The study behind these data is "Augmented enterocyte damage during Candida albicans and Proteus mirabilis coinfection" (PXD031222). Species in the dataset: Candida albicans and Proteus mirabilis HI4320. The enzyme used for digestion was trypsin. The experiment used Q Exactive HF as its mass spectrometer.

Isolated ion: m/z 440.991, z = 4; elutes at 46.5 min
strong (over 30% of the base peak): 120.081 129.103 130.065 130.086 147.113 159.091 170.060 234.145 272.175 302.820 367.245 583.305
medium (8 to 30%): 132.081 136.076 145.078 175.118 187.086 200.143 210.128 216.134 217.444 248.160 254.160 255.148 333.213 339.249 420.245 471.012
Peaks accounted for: 147.113 [y1+]; 248.160 [y2+]; 254.160 [b2+]; 367.245 [b3+]; 129.103 [y1-H2O+]; 130.086 [y1-NH3+]; 175.118 [b3-H2O++]; 339.249 [a3+]; 159.091 [immonium W]
Possible peptides:
1) RPLIPTHWQPSEATK (confidence 90%)
Mods: none
Elemental formula: C80H125N23O22
Explained intensity: 41%
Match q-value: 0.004
Protein: Phosphoenolpyruvate carboxylase (ppc, B4F183)
Taxon: Proteus mirabilis
Measured neutral mass: 1759.935 Da